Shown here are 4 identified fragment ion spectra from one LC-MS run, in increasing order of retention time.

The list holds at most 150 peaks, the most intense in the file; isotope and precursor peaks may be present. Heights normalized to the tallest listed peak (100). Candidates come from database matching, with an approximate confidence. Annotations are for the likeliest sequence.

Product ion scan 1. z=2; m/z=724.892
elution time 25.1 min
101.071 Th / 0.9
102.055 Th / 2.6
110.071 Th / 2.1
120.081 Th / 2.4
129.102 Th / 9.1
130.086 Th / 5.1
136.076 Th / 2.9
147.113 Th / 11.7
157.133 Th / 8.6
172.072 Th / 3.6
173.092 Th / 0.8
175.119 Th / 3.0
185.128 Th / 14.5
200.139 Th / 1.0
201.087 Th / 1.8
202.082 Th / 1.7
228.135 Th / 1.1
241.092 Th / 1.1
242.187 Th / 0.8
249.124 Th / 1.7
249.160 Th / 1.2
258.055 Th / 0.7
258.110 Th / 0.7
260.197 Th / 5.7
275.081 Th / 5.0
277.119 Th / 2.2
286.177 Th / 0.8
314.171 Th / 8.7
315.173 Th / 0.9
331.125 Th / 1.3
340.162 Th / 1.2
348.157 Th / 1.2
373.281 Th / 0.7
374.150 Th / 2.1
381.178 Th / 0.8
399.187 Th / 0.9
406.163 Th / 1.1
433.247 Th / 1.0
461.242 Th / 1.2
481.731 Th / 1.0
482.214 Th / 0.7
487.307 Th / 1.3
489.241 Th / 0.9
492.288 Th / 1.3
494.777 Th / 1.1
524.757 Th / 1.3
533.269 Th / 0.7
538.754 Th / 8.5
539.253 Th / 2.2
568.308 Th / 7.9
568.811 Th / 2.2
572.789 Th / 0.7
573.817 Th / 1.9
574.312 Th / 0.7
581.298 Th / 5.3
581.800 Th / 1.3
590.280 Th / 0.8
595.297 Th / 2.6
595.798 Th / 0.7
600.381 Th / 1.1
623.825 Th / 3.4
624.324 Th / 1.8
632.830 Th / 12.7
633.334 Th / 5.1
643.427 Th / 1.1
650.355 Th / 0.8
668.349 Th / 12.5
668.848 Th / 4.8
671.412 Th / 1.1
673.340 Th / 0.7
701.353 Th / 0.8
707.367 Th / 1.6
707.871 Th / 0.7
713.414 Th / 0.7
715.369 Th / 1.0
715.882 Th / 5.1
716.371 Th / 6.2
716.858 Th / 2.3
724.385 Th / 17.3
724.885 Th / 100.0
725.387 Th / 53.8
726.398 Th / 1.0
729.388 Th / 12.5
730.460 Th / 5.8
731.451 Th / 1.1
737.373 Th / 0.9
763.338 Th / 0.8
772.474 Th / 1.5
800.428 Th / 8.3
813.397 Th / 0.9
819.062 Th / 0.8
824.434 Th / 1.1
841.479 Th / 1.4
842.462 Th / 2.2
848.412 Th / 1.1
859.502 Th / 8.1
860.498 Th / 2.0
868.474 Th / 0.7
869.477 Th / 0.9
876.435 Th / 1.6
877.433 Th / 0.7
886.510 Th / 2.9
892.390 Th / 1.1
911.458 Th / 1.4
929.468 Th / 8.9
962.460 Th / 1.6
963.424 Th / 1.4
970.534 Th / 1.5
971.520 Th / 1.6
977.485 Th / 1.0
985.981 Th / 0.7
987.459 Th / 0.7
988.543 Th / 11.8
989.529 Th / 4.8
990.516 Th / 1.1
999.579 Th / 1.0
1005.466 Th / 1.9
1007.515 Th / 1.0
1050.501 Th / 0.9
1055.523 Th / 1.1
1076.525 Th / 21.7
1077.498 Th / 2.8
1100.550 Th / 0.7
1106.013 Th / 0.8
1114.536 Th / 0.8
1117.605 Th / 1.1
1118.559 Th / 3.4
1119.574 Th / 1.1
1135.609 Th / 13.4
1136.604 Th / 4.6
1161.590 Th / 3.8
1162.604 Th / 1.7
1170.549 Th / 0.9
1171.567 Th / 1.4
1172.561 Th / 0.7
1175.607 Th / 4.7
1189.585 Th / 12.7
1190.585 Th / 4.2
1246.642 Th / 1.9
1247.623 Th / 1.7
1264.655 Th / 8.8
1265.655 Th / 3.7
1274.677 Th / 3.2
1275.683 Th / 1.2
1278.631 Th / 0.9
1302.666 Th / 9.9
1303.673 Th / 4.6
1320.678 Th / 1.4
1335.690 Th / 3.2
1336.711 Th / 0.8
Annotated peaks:
mz,ion
102.055,imm(E)
120.081,imm(F)
129.102,y(1)-H2O
130.086,y(1)-NH3
147.113,y(1)
157.133,a(2)
173.092,internal AE-CO
185.128,b(2)
200.139,internal NL-CO
201.087,internal AE
228.135,internal NL
242.187,y(2)-H2O
249.124,internal EF-CO
260.197,y(2)
277.119,internal EF
286.177,a(3)
314.171,b(3)
315.173,b(3) 13C
348.157,internal AEF
373.281,y(3)
406.163,internal EFE
433.247,a(4)
461.242,b(4)
481.731,b(8) 2+
494.777,y(8) 2+
538.754,b(9) 2+
539.253,b(9) 2+ 13C
568.308,y(9) 2+
568.811,y(9) 2+ 13C
590.280,b(5)
595.297,b(10) 2+
595.798,b(10) 2+ 13C
623.825,y(10)-H2O 2+
624.324,y(10)-H2O 2+ 13C
632.830,y(10) 2+
633.334,y(10) 2+ 13C
643.427,y(5)
668.349,y(11) 2+
668.848,y(11) 2+ 13C
715.882,precursor-H2O 2+
716.371,precursor-NH3 2+
730.460,y(6)
859.502,y(7)
860.498,y(7) 13C
962.460,b(8)
970.534,y(8)-H2O
971.520,y(8)-NH3
988.543,y(8)
1117.605,y(9)-H2O
1135.609,y(9)
1136.604,y(9) 13C
1161.590,a(10)
1171.567,b(10)-H2O
1172.561,b(10)-H2O 13C
1189.585,b(10)
1190.585,b(10) 13C
1246.642,y(10)-H2O
1247.623,y(10)-NH3
1264.655,y(10)
1265.655,y(10) 13C
1274.677,a(11)
1275.683,a(11) 13C
1302.666,b(11)
1303.673,b(11) 13C
1335.690,y(11)
Match: LAEFEESRNLLK
Reliability: 0.99
Lower-ranked matches: none found
Modified residues: none
Organism: Akkermansia muciniphila
Another precursor seems to contribute: NGCVFEAPVQTER [z=2] - b(2) 172.072, y(1) 175.119, b(3) 275.081, b(4) 374.150, y(4) 533.269, y(6) 729.388, y(7) 800.428, y(8) 929.468, y(10) 1175.607

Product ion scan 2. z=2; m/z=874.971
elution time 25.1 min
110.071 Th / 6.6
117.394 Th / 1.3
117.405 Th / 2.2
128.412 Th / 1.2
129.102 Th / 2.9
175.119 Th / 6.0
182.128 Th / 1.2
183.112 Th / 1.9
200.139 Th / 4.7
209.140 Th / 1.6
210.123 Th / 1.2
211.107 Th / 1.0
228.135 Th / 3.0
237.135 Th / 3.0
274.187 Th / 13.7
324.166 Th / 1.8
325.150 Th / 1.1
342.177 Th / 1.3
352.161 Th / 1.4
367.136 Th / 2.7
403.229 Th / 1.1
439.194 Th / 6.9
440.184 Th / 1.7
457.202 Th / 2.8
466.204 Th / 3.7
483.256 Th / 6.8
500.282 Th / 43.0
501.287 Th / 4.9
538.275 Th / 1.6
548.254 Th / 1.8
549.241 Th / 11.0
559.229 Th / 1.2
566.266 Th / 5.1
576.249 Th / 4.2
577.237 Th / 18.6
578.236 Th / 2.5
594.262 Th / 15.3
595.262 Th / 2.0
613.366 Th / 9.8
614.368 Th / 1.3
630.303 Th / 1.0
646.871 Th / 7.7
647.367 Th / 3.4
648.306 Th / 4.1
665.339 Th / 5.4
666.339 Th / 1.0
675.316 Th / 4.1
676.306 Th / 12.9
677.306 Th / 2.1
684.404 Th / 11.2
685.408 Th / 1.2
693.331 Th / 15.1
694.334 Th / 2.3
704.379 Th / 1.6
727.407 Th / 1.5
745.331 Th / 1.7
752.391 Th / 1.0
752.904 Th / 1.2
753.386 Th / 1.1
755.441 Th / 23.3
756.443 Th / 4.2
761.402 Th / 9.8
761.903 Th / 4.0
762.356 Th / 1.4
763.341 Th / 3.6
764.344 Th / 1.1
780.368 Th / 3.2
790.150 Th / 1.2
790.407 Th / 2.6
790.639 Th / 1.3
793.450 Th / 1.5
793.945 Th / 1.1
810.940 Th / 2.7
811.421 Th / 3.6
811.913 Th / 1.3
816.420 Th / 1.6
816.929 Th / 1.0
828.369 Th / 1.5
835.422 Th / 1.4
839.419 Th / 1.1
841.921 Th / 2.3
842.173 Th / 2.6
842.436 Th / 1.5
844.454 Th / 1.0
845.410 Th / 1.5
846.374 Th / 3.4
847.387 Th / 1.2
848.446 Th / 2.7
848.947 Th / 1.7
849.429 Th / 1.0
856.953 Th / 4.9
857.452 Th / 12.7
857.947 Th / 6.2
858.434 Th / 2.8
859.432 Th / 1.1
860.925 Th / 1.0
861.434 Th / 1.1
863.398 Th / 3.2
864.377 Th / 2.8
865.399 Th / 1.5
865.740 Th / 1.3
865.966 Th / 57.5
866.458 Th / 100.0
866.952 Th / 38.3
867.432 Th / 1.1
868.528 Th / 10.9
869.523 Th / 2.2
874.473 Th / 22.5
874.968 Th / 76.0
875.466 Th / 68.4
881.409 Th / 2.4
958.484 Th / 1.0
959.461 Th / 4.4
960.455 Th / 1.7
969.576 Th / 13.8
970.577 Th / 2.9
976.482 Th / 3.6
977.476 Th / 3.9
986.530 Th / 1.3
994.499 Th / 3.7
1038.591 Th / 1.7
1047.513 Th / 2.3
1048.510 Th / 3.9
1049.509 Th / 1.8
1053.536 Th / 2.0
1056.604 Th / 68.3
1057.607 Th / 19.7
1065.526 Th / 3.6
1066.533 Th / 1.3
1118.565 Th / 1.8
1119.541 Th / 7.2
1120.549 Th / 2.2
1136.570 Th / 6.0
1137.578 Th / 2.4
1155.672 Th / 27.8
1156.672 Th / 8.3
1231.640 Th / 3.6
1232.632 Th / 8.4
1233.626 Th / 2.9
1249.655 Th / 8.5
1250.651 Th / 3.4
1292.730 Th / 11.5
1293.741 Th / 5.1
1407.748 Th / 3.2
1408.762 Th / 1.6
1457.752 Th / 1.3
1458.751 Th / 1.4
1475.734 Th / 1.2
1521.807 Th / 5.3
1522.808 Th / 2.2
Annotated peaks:
mz,ion
110.071,imm(H)
175.119,y(1)
200.139,a(2)
209.140,internal HV-CO
210.123,b(2)-H2O
211.107,b(2)-NH3
228.135,b(2)
237.135,internal HV
274.187,y(2)
324.166,b(3)-H2O
325.150,b(3)-NH3
342.177,b(3)
352.161,internal DHV
367.136,internal NDH
403.229,y(3)
439.194,b(4)-H2O
457.202,b(4)
466.204,internal VNDH
483.256,y(4)-NH3
500.282,y(4)
501.287,y(4) 13C
566.266,a(5)
576.249,b(5)-H2O
577.237,b(5)-NH3
578.236,b(5)-NH3 13C
594.262,b(5)
595.262,b(5) 13C
613.366,y(5)
614.368,y(5) 13C
646.871,y(12) 2+
665.339,b(13)-NH3 2+
675.316,b(6)-H2O
676.306,b(6)-NH3
677.306,b(6)-NH3 13C
684.404,y(6)
685.408,y(6) 13C
693.331,b(6)
694.334,b(6) 13C
704.379,y(13) 2+
752.391,y(14)-H2O 2+
755.441,y(7)
756.443,y(7) 13C
761.402,y(14) 2+
761.903,y(14) 2+ 13C
762.356,b(7)-H2O
763.341,b(7)-NH3
764.344,b(7)-NH3 13C
780.368,b(7)
810.940,y(15) 2+
863.398,b(8)-H2O
864.377,b(8)-NH3
865.966,precursor-H2O 2+
866.458,precursor-NH3 2+
866.952,precursor-NH3 2+ 13C
868.528,y(8)
869.523,y(8) 13C
874.968,precursor 2+
875.466,precursor 2+ 13C
881.409,b(8)
969.576,y(9)
970.577,y(9) 13C
976.482,b(9)-H2O
977.476,b(9)-NH3
994.499,b(9)
1038.591,y(10)-H2O
1047.513,b(10)-H2O
1048.510,b(10)-NH3
1049.509,b(10)-NH3 13C
1056.604,y(10)
1057.607,y(10) 13C
1065.526,b(10)
1066.533,b(10) 13C
1118.565,b(11)-H2O
1119.541,b(11)-NH3
1120.549,b(11)-NH3 13C
1136.570,b(11)
1137.578,b(11) 13C
1155.672,y(11)
1156.672,y(11) 13C
1231.640,b(12)-H2O
1232.632,b(12)-NH3
1233.626,b(12)-NH3 13C
1249.655,b(12)
1250.651,b(12) 13C
1292.730,y(12)
1293.741,y(12) 13C
1407.748,y(13)
1408.762,y(13) 13C
1457.752,b(14)-H2O
1458.751,b(14)-H2O 13C
1475.734,b(14)
1521.807,y(14)
1522.808,y(14) 13C
Match: QVNDHVSTIAAIPEVR
Reliability: 0.99
Lower-ranked matches: none found
Modified residues: none
Organism: Akkermansia muciniphila

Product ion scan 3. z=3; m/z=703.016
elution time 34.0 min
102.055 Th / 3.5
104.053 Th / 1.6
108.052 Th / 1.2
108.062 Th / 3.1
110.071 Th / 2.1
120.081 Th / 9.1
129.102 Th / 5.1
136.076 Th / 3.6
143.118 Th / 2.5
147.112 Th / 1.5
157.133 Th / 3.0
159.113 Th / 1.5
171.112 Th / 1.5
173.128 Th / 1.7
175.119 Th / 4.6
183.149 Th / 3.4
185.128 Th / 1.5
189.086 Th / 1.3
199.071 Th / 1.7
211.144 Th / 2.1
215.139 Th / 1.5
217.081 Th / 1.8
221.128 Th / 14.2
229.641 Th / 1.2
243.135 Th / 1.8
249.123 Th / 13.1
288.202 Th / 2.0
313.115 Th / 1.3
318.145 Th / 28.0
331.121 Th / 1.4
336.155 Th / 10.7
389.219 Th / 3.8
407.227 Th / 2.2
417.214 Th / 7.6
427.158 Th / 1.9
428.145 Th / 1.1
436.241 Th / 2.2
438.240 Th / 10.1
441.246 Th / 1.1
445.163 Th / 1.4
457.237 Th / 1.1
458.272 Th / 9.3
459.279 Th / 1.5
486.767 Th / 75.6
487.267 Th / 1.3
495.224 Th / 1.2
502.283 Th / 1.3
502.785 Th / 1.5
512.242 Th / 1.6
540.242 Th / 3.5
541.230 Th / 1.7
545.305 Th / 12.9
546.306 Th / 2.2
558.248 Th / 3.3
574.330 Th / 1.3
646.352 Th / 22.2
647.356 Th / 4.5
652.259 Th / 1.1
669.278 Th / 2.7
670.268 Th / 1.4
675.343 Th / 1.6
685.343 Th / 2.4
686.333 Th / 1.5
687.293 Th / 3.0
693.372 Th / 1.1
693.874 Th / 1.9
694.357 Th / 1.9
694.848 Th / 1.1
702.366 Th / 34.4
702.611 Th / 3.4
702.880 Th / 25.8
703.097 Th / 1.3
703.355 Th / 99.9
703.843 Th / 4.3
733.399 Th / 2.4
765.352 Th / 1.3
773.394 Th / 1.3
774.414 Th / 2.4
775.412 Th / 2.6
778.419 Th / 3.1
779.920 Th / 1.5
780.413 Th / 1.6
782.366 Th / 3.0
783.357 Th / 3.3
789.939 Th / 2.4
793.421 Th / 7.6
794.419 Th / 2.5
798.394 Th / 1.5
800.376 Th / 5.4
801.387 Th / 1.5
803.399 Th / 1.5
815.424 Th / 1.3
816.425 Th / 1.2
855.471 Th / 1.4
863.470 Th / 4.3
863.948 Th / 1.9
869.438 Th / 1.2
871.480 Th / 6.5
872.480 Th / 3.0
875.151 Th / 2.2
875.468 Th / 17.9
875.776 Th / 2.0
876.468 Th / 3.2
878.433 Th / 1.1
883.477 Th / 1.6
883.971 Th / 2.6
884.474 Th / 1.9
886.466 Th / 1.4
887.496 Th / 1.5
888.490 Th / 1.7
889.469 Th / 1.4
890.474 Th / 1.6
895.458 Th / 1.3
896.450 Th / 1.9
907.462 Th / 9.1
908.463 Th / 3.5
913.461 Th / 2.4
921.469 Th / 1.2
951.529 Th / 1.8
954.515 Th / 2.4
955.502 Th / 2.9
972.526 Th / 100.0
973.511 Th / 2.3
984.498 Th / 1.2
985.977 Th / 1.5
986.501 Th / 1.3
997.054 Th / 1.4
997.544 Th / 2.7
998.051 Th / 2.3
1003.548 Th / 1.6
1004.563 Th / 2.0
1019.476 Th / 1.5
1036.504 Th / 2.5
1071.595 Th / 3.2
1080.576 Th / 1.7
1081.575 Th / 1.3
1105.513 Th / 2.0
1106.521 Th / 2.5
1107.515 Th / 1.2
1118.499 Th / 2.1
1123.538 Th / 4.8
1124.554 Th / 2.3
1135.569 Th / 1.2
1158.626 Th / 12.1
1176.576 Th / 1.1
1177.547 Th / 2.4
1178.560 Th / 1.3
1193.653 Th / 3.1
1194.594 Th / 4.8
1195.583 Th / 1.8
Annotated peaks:
mz,ion
102.055,a(1)
120.081,imm(F)
175.119,y(1)
189.086,a(2)
199.071,b(2)-H2O
217.081,b(2)
221.128,y(4)-NH3 2+
229.641,y(4) 2+
313.115,b(3)-H2O
331.121,b(3)
427.158,b(4)-H2O
428.145,b(4)-NH3
441.246,y(4)-NH3
445.163,b(4)
458.272,y(4)
459.279,y(4) 13C
540.242,b(5)-H2O
541.230,b(5)-NH3
545.305,y(5)
546.306,y(5) 13C
558.248,b(5)
646.352,y(6)
647.356,y(6) 13C
669.278,b(6)-H2O
670.268,b(6)-NH3
687.293,b(6)
775.412,y(7)-H2O
782.366,b(7)-H2O
783.357,b(7)-NH3
793.421,y(7)
794.419,y(7) 13C
800.376,b(7)
895.458,b(8)-H2O
907.462,y(8)
908.463,y(8) 13C
913.461,b(8)
984.498,b(9)
1019.476,y(9)-NH3
1036.504,y(9)
1106.521,y(10)-NH3
1107.515,y(10)-NH3 13C
1123.538,y(10)
1177.547,y(11)-NH3
1178.560,y(11)-NH3 13C
Match: ESNNIELIASENFTSPSVR
Reliability: 0.99
Lower-ranked matches: none found
Modified residues: none
Organism: Akkermansia muciniphila
Another precursor seems to contribute: TFSVPPGFQSALR [z=2] - b(2) 249.123, y(2) 288.202, b(3) 336.155, y(5) 574.330, y(7) 778.419, y(8) 875.468, y(9) 972.526, y(10) 1071.595, y(11) 1158.626

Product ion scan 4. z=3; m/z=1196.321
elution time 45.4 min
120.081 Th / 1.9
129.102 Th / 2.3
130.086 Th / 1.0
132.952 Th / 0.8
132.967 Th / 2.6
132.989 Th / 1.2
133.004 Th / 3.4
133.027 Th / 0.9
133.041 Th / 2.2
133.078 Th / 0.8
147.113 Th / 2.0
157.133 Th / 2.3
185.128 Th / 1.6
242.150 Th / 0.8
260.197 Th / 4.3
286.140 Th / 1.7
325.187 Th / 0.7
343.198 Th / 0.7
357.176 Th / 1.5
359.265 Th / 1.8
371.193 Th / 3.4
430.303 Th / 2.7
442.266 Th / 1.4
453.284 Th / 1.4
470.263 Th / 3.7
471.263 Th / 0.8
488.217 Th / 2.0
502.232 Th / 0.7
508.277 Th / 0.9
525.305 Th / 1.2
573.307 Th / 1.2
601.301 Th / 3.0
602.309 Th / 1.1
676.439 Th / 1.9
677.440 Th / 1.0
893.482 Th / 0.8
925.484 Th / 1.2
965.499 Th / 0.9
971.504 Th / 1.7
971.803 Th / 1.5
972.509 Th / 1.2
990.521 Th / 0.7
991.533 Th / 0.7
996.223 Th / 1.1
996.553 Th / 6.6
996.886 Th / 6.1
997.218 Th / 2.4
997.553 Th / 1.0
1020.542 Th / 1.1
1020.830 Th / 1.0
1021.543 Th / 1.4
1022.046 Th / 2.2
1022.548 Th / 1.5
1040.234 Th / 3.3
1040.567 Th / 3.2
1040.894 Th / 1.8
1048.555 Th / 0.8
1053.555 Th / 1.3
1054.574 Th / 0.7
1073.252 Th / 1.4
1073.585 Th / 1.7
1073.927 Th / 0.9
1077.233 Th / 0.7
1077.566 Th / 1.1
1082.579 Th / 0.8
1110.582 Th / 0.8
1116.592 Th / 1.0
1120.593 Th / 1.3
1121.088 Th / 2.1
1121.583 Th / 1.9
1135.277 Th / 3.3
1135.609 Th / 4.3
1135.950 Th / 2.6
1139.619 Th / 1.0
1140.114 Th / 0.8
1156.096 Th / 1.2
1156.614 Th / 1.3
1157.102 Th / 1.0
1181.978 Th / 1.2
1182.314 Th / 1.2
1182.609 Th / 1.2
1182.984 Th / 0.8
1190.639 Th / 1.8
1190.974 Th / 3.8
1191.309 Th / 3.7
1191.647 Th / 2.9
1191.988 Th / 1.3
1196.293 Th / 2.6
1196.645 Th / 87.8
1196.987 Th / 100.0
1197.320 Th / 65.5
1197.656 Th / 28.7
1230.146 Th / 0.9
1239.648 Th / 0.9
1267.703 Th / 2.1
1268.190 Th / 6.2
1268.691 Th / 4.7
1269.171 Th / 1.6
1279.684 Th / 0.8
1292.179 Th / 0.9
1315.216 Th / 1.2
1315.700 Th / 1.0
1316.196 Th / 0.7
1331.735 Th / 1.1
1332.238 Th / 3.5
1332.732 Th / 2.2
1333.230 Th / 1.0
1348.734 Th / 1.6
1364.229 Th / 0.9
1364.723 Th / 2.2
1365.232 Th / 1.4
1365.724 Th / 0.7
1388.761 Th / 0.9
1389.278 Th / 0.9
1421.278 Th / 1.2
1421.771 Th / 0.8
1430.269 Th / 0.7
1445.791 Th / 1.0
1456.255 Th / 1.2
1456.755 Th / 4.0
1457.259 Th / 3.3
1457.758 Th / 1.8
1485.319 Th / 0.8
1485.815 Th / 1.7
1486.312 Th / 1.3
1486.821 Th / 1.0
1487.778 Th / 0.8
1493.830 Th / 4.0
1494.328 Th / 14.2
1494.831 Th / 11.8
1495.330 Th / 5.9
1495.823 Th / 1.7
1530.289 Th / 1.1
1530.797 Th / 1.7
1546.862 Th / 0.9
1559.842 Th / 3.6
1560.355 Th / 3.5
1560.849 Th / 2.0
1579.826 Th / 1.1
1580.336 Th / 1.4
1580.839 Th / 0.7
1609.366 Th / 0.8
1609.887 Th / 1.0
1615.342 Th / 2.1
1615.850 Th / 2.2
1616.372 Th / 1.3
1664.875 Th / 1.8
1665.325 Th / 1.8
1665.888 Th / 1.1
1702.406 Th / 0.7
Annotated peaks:
mz,ion
120.081,imm(F)
129.102,y(1)-H2O
130.086,y(1)-NH3
147.113,y(1)
157.133,a(2)
185.128,b(2)
242.150,b(3)
260.197,y(2)
286.140,internal GEV
325.187,internal PNL
343.198,a(4)
357.176,internal TPTG
359.265,y(3)
371.193,b(4)
430.303,y(4)
442.266,a(5)
453.284,internal PNLK
470.263,b(5)
471.263,b(5) 13C
573.307,a(6)
601.301,b(6)
602.309,b(6) 13C
676.439,y(6)
677.440,y(6) 13C
925.484,b(9)
1021.543,b(20) 2+
1022.046,b(20) 2+ 13C
1022.548,b(20) 2+ 13C2
1120.593,b(22) 2+
1121.088,b(22) 2+ 13C
1121.583,b(22) 2+ 13C2
1190.639,precursor-NH3 3+
1190.974,precursor-NH3 3+ 13C
1191.309,precursor-NH3 3+ 13C2
1191.647,precursor-NH3 3+ 13C3
1239.648,b(25)-NH3 2+
1331.735,y(26) 2+
1332.238,y(26) 2+ 13C
1332.732,y(26) 2+ 13C2
1333.230,y(26) 2+ 13C3
1456.255,b(29) 2+
1456.755,b(29) 2+ 13C
1457.259,b(29) 2+ 13C2
1457.758,b(29) 2+ 13C3
1485.319,y(29)-NH3 2+
1485.815,y(29)-NH3 2+ 13C
1486.312,y(29)-NH3 2+ 13C2
1486.821,y(29)-NH3 2+ 13C3
1493.830,y(29) 2+
1664.875,y(32)-NH3 2+
Match: AIGEVMPNLKGSLNGASFRVPTPTGSLTDFVAVLK
Reliability: 0.90
Lower-ranked matches: none found
Modified residues: none
Organism: Akkermansia muciniphila

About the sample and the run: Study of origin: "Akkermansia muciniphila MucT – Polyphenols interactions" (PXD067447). Source organism: Akkermansia muciniphila ATCC BAA-835. Conditions of this sample: strain: MucT (ATCC BAA-835); material: cells; medium: basal medium; treatment: vehicle control; time: 12 h. The digest was prepared with trypsin. Instrument: Orbitrap Exploris 480; fragmentation: HCD.